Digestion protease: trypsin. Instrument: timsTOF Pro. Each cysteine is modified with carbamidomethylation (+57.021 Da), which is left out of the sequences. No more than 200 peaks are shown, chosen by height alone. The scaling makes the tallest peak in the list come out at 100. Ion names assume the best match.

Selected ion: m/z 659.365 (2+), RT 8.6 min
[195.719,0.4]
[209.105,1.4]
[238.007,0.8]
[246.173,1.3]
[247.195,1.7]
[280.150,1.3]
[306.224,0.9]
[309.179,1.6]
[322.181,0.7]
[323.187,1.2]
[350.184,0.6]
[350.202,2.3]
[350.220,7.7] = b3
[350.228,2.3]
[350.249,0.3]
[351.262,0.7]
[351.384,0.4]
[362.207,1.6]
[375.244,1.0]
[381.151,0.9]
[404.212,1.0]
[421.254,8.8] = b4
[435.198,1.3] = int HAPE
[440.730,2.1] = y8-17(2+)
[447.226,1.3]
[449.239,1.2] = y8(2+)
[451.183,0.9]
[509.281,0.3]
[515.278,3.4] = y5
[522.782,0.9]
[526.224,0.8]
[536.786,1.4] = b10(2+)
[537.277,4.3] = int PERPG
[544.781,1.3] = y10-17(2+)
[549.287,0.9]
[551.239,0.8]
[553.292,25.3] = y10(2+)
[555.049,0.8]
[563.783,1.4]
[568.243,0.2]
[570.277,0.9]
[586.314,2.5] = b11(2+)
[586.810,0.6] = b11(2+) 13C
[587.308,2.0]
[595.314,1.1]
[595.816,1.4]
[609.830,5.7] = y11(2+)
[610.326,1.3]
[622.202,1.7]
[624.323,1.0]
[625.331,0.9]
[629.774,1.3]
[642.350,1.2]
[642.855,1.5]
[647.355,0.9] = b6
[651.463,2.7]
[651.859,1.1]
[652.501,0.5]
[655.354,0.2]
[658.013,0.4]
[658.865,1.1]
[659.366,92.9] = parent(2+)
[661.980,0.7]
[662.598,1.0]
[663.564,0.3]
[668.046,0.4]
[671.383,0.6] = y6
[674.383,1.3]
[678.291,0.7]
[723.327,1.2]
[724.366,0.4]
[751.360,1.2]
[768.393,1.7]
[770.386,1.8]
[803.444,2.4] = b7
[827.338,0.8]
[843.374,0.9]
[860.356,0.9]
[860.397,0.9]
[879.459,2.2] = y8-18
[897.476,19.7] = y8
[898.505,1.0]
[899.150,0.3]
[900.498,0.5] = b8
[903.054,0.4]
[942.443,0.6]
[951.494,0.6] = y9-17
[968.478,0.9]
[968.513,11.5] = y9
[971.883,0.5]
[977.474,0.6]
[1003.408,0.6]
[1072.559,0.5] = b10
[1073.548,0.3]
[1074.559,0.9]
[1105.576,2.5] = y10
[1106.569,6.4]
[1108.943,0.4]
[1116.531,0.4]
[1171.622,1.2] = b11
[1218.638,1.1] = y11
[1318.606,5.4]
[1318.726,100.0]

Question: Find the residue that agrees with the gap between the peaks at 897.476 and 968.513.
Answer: Gap: 71.037 | Match: alanine (A) | Residue mass: 71.037

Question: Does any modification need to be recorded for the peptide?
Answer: The answer is no.

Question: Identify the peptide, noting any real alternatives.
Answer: VLHAPERPGDVK
Probability correct: 0.99

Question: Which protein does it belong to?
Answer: NAD-dependent epimerase/dehydratase (Amuc_0029, B2UL87), residues 260 to 271.

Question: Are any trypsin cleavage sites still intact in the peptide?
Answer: None.

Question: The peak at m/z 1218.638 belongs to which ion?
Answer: m/z 1218.638 is assigned as y11, that is, the last 11 residues (LHAPERPGDVK), charge 1+.